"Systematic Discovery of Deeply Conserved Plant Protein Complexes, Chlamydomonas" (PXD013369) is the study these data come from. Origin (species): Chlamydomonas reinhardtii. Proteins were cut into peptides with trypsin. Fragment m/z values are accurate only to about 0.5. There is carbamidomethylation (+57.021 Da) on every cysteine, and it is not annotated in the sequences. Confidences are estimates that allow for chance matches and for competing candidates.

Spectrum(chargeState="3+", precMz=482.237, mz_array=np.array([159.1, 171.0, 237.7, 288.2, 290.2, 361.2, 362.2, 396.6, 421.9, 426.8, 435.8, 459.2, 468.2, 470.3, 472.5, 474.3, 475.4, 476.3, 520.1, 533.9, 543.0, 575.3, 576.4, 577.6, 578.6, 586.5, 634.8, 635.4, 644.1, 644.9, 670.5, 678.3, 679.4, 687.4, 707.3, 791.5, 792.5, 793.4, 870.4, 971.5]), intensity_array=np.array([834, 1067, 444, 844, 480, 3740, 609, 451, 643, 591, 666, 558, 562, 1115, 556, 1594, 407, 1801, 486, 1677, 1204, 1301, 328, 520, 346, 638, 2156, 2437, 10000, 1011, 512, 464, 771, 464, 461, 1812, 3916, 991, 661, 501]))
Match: SADGKFTYTIADR
Reliability: 0.99
Alternative assignments: none
Mods: none | Elemental formula: C63H97N17O22 | Calculated mass: 1443.6994 Da | Intensity explained: 66% | Bond coverage: 9 of 12 | Species: Chlamydomonas reinhardtii | Neutral mass: 1443.689 Da | Order not fixed by the main ion series: G4-K5, F6-T7, D12-R13
Assignments:
b2	159.1
y4++	237.7
y5++	288.2
y2	290.2
y3	361.2
y3 isotope	362.2
b8-H2O++	426.8
b8++	435.8
b5	459.2
y4	474.3
y4 isotope	475.4
p-H2O+++	476.3
b10-H2O++	533.9
b10++	543.0
y5	575.3
y5 isotope	576.4
y10++	586.5
y11-H2O++	634.8
y11++	644.1
y12-H2O++	670.5
y12++	679.4
b7	707.3
b8	870.4
b9	971.5